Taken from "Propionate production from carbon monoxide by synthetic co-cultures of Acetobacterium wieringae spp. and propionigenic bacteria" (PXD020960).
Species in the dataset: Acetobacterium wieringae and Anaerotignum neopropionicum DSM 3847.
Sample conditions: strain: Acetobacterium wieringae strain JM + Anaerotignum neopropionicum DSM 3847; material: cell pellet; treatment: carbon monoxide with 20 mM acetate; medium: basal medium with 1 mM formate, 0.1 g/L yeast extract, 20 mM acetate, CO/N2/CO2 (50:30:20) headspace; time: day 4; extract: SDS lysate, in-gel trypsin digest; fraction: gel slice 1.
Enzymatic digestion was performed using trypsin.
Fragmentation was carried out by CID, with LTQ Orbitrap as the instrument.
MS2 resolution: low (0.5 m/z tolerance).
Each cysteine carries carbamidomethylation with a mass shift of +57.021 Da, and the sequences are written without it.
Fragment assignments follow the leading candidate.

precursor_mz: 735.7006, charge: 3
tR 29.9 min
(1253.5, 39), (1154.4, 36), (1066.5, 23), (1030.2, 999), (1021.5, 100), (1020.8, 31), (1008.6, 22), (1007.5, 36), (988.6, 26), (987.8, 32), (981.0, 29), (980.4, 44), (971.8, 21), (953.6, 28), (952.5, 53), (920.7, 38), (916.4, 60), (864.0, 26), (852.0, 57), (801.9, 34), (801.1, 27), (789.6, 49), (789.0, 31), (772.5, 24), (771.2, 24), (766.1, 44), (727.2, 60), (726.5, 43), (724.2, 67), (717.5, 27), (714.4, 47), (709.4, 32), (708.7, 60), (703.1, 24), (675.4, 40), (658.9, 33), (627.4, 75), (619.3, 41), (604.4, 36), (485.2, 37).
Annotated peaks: y5 (604.4), b12++ (627.4), y6 (675.4), b14++ (766.1), y7-NH3 (772.5), y7 (789.6), b16++ (852.0), y8 (952.5), y8 isotope (953.6), b19++ (1030.2), b12 (1253.5)
Ranking:
1. VMSGVLDHSVEVYNATQEVK (99%)
Elemental formula: C95H153N25O33S
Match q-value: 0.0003
Order not fixed by the main ion series: V1-V12, Q17-V19